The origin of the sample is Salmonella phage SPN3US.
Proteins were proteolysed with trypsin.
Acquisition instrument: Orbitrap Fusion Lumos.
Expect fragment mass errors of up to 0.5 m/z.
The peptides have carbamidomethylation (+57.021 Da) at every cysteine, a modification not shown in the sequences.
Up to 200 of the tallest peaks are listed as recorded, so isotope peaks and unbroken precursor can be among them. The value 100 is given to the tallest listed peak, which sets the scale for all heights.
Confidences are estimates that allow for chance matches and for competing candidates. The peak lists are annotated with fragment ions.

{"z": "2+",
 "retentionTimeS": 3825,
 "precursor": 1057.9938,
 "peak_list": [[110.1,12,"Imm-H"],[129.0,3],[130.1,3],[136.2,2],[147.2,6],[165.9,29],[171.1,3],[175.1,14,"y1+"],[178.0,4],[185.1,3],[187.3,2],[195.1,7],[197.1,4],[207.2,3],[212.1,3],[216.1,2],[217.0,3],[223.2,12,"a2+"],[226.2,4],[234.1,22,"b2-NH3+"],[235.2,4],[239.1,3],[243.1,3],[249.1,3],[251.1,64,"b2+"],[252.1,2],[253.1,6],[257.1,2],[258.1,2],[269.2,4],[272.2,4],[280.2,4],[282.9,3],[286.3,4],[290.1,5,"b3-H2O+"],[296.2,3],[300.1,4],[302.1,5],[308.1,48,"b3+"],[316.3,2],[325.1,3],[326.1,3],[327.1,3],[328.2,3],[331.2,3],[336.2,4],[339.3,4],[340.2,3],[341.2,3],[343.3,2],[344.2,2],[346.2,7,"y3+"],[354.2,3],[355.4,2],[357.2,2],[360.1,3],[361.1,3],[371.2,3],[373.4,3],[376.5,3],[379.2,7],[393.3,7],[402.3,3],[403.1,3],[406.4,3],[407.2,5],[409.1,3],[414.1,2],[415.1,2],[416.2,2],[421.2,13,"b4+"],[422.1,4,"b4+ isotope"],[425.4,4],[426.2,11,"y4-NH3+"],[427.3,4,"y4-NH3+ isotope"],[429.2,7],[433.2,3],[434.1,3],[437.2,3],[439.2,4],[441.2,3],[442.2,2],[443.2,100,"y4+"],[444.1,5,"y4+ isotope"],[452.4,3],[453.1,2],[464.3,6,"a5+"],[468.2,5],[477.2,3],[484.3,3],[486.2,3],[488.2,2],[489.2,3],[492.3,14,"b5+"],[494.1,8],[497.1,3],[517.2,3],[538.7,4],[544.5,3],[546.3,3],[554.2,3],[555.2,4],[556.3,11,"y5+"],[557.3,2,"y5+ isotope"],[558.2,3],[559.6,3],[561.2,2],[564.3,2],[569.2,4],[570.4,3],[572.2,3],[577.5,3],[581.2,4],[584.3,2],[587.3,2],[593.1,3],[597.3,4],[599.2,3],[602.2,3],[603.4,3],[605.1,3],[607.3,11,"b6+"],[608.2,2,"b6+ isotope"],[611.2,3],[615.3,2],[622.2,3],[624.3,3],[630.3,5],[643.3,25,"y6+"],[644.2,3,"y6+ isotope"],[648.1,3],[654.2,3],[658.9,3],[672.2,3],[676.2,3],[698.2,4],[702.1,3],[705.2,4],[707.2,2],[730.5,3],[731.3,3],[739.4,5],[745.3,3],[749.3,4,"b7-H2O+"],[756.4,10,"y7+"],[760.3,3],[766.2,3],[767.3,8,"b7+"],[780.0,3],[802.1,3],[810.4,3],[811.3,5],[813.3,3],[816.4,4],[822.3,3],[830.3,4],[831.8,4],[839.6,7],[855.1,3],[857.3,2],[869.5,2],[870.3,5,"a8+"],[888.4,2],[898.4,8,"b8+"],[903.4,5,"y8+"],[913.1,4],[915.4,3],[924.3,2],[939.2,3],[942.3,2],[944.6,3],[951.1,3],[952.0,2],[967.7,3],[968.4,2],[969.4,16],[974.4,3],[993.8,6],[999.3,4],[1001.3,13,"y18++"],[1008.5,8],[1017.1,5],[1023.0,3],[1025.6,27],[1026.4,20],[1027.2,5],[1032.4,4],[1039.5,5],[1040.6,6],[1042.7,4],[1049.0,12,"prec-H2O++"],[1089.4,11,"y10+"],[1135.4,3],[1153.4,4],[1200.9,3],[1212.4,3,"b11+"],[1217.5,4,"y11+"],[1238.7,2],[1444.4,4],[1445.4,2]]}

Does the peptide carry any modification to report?
Yes, namely oxidation on M12.

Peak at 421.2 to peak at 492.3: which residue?
The gap comes to 71.1. The residue that fits is alanine (A), residue mass 71.0.

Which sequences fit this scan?
IHGLADCMQGEM(ox)ISLPGNR (99%)